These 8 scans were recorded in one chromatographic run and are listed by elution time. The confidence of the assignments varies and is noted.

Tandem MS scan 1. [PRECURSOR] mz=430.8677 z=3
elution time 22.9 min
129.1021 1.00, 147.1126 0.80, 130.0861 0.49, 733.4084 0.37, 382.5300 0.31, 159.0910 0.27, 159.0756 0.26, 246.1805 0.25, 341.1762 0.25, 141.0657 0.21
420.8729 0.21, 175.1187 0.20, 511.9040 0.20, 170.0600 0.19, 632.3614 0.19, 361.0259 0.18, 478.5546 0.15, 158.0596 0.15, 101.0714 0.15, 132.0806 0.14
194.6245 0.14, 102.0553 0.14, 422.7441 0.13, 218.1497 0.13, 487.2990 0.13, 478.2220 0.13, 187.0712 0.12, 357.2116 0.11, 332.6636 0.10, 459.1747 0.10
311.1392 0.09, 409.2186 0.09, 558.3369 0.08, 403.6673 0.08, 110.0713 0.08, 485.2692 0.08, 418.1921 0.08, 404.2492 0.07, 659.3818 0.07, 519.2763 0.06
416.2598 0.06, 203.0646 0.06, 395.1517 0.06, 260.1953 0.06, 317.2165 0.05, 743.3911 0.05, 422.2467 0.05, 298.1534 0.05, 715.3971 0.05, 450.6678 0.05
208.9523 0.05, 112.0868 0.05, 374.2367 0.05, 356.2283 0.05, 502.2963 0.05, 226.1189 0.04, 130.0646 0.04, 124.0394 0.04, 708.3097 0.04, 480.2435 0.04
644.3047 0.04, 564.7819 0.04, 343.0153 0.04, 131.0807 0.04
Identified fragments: 147.1126 y1+ +K | 246.1805 y2+ +V | 374.2367 y3+ +Q | 502.2963 y4+ +Q | 395.1517 b6++ | 129.1021 y1-H2O+ | 130.0861 y1-NH3+ | 356.2283 y3-H2O+ | 357.2116 y3-NH3+ | 485.2692 y4-NH3+ | 298.1534 b2-NH3+ | 311.1392 b5-NH3++ | 450.6678 b7-NH3++ | 101.0714 immonium Q | 102.0553 immonium E | 110.0713 immonium H | 159.0910 immonium W
Hits:
- WKEHGC(+47.98)QQVK [tentative]

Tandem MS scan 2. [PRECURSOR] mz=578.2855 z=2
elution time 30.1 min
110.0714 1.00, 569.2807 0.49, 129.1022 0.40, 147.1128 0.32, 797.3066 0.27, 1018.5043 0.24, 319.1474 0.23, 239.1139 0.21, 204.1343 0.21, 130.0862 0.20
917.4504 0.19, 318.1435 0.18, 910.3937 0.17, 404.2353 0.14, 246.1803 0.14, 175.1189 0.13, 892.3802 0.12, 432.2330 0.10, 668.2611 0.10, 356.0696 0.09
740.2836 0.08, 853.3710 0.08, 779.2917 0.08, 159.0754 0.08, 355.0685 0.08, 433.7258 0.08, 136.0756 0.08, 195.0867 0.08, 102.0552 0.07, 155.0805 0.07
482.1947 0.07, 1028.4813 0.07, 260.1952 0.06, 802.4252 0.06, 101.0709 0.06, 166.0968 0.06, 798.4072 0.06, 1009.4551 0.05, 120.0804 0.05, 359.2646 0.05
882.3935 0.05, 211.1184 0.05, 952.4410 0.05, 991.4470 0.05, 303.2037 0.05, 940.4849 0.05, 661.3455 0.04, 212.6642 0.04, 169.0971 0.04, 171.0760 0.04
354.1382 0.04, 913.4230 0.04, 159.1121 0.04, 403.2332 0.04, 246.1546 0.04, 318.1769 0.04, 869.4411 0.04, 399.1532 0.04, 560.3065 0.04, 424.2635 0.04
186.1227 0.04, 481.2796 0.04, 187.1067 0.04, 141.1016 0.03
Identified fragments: 147.1128 y1+ +K | 246.1803 y2+ +V | 359.2646 y3+ +L | 802.4252 y6+ +QE(+57.02)E | 917.4504 y7+ +D | 1018.5043 y8+ +T | 239.1139 b2+ +HT | 354.1382 b3+ +D | 482.1947 b4+ +Q | 668.2611 b5+ +E(+57.02) | 797.3066 b6+ +E | 399.1532 b6++ | 910.3937 b7+ +L | 1009.4551 b8+ +V | 129.1022 y1-H2O+ | 130.0862 y1-NH3+ | 779.2917 b6-H2O+ | 892.3802 b7-H2O+ | 991.4470 b8-H2O+ | 211.1184 a2+ | 882.3935 a7+ | 569.2807 prec-H2O++ | 101.0709 immonium Q | 102.0552 immonium E | 110.0714 immonium H
Hits:
- HTDQE(+57.02)ELVK [fair]

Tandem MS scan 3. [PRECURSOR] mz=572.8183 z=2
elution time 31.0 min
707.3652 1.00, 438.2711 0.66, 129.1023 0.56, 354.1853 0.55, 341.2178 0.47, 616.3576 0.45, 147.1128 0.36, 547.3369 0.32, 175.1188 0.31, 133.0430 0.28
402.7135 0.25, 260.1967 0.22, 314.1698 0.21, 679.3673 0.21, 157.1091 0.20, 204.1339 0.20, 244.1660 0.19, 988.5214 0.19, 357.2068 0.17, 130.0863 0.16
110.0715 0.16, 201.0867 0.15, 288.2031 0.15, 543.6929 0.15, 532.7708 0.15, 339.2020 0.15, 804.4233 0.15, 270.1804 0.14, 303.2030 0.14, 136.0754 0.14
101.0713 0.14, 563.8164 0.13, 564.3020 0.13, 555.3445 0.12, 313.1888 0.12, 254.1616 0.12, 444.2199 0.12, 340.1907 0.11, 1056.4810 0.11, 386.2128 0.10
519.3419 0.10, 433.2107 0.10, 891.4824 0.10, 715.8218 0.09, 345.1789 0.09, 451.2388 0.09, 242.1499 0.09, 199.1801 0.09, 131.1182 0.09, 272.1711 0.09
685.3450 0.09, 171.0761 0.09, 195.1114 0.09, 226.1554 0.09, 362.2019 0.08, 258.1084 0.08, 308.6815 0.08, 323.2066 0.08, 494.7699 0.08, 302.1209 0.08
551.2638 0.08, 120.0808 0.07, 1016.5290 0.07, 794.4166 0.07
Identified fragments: 147.1128 y1+ +K | 244.1660 y2+ +P | 341.2178 y3+ +P | 438.2711 y4+ +P | 794.4166 y7+ +PVC(+57.02) | 891.4824 y8+ +P | 988.5214 y9+ +P | 494.7699 y9++ | 254.1616 b2+ +RP | 547.3369 b5+ +PPV | 707.3652 b6+ +C(+57.02) | 354.1853 b6++ | 804.4233 b7+ +P | 402.7135 b7++ | 451.2388 b8++ +P | 129.1023 y1-H2O+ | 130.0863 y1-NH3+ | 226.1554 y2-H2O+ | 323.2066 y3-H2O+ | 345.1789 b6-H2O++ | 519.3419 a5+ | 679.3673 a6+ | 563.8164 prec-H2O++ | 564.3020 prec-NH3++ | 195.1114 int. PP | 551.2638 int. PPPVC(+57.02) | 133.0430 immonium C(cam)
Hits:
- RPPPVC(+57.02)PPPK [firm]
PTMs: carbamidomethylation on C6
Formula: C52H85N15O12S
Error: -0.2 ppm

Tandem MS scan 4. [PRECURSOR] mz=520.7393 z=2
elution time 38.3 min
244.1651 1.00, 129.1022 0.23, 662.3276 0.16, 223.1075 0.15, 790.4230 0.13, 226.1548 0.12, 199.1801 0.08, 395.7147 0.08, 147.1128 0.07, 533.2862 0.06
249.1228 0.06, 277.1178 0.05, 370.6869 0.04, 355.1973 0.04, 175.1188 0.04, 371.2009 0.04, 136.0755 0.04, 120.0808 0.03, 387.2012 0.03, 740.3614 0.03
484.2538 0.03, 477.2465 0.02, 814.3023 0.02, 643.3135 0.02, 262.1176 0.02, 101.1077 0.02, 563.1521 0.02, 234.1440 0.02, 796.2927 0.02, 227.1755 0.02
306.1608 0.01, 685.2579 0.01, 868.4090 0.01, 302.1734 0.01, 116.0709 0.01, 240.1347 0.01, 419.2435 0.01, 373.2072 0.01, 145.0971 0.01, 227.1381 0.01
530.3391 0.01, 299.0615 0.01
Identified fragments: 147.1128 y1+ +K | 234.1440 y2+ +S | 371.2009 y3+ +H | 685.2579 y5+ +YC(+47.98) | 814.3023 y6+ +E | 227.1755 b2+ +LI | 129.1022 y1-H2O+ | 796.2927 y6-H2O+ | 199.1801 a2+ | 101.1077 immonium K | 136.0755 immonium Y
Hits:
- LIEYC(+47.98)HSK [tentative]

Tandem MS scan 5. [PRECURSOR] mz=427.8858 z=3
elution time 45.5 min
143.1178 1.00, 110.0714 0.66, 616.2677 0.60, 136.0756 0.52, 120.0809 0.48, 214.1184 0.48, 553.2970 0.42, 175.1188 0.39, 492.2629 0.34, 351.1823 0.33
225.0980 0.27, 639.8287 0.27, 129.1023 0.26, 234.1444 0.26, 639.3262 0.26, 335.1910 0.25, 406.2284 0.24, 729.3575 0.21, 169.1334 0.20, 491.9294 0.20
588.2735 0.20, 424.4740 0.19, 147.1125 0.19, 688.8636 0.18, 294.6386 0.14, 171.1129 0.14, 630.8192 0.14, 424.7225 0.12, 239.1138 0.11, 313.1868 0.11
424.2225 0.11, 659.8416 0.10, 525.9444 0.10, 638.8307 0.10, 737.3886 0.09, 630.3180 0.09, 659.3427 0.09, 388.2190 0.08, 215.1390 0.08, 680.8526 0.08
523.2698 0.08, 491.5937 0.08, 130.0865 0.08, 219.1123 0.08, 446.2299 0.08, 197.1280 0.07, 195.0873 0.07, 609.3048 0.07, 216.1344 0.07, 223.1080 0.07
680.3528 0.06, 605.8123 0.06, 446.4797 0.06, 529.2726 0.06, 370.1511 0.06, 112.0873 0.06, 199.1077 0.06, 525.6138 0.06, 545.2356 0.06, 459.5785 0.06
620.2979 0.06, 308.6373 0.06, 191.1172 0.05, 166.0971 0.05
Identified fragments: 147.1125 y1+ +K | 234.1444 y2+ +S | 335.1910 y3+ +T | 406.2284 y4+ +A | 553.2970 y5+ +F | 616.2677 b5+ | 308.6373 b5++ | 729.3575 b6+ +I | 129.1023 y1-H2O+ | 130.0865 y1-NH3+ | 216.1344 y2-H2O+ | 388.2190 y4-H2O+ | 588.2735 a5+ | 112.0873 immonium R-NH3 | 120.0809 immonium F
Hits:
- ASRD(+57.02)EIFATSK [speculative]
- ASRDE(+57.02)IFATSK [speculative]
- (+57.02)-ASRDEIFATSK [speculative]

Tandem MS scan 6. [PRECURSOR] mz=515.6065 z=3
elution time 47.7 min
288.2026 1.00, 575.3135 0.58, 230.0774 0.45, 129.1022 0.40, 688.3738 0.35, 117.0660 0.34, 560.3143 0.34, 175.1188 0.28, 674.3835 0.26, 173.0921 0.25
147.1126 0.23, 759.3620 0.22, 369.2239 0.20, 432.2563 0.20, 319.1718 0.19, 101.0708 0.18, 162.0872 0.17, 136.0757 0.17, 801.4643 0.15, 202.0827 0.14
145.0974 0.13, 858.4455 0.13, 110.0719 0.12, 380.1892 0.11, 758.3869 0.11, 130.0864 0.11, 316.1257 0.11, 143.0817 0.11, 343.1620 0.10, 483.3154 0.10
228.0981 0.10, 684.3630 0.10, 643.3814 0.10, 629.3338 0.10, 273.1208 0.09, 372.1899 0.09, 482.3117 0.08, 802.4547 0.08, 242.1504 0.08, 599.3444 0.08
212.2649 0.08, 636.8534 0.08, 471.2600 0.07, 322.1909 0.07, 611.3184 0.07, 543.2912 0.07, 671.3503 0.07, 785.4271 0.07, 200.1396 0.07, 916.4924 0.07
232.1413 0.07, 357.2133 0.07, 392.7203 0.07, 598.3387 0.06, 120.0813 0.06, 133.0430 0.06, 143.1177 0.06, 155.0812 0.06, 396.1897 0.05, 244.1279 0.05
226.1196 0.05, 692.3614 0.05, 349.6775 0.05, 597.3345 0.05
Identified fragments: 147.1126 y1+ +K | 575.3135 y5+ | 674.3835 y6+ +V | 802.4547 y7+ +Q | 916.4924 y8+ +N | 636.8534 y11++ +DKL | 273.1208 b2+ +(+57.02)-SQ | 629.3338 b5+ +DKL | 372.1899 b6++ +N | 129.1022 y1-H2O+ | 130.0864 y1-NH3+ | 357.2133 y3-NH3+ | 471.2600 y4-NH3+ | 785.4271 y7-NH3+ | 392.7203 y7-H2O++ | 692.3614 y12-NH3++ | 611.3184 b5-H2O+ | 117.0660 a1+ | 316.1257 int. SNN | 101.0708 immonium Q
Hits:
- (+57.02)-SQDKLNQVSNNIK [fair]

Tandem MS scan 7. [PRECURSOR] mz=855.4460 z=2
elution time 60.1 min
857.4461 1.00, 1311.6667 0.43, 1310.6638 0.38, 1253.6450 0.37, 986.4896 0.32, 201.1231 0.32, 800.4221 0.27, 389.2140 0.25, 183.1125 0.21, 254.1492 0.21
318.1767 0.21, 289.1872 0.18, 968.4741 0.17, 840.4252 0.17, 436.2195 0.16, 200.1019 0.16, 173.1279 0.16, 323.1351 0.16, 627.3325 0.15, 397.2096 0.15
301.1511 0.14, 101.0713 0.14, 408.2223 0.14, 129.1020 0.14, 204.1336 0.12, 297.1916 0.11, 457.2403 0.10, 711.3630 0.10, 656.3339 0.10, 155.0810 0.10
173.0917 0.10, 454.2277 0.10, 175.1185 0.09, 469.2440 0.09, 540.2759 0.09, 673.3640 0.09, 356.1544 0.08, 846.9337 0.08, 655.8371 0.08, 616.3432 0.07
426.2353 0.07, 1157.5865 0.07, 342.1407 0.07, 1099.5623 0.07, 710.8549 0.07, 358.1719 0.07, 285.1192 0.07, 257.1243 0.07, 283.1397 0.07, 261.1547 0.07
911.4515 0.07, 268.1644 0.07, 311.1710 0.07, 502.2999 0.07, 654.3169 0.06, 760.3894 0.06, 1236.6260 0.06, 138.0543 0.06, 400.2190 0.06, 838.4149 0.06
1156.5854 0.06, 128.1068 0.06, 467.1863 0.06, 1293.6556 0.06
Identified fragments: nothing assigned
Hits: none found

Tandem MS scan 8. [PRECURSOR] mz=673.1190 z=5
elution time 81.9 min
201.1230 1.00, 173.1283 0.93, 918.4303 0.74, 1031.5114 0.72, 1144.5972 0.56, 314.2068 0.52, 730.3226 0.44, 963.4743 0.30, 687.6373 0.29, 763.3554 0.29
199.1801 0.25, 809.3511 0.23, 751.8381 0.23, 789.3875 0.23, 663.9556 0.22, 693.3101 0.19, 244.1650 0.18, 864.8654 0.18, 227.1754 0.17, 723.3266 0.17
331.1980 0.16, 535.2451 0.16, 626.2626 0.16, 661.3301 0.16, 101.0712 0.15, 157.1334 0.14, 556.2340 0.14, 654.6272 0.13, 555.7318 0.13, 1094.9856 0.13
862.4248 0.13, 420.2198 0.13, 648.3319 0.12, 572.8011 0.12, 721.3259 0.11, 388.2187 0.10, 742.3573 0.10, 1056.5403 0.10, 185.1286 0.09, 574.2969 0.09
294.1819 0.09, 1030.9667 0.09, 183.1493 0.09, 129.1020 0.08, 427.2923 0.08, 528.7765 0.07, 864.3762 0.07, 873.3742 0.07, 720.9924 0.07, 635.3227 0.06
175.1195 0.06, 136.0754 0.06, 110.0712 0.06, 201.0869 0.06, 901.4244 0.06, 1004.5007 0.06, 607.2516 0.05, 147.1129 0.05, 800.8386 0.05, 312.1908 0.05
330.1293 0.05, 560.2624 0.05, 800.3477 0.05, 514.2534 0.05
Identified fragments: 175.1195 y1+ +R | 420.2198 y4+ +SSA | 535.2451 y5+ +D | 648.3319 y6+ +L | 763.3554 y7+ +D | 862.4248 y8+ +V | 963.4743 y9+ +T | 607.2516 b14+++ | 626.2626 b15+++ +G | 663.9556 b16+++ +L | 1030.9667 b17++ +A | 687.6373 b17+++ | 1094.9856 b18++ +Q | 730.3226 b18+++ | 294.1819 int. PLT-H2O | 312.1908 int. PLT | 314.2068 int. LTV | 101.0712 immonium Q | 110.0712 immonium H | 136.0754 immonium Y
Hits:
- RGDEHHYQC(+71.04)QVEHEGLAQPLTVDLDSSAR [speculative]

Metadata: The origin of the sample is Mus musculus. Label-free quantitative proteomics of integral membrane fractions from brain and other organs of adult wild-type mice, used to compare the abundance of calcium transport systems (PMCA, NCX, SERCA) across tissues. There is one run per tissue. Conditions of this sample: genotype: wild type; material: bladder; extract: integral membrane fraction (carbonate-extracted); time: adult. Protein cleavage by trypsin.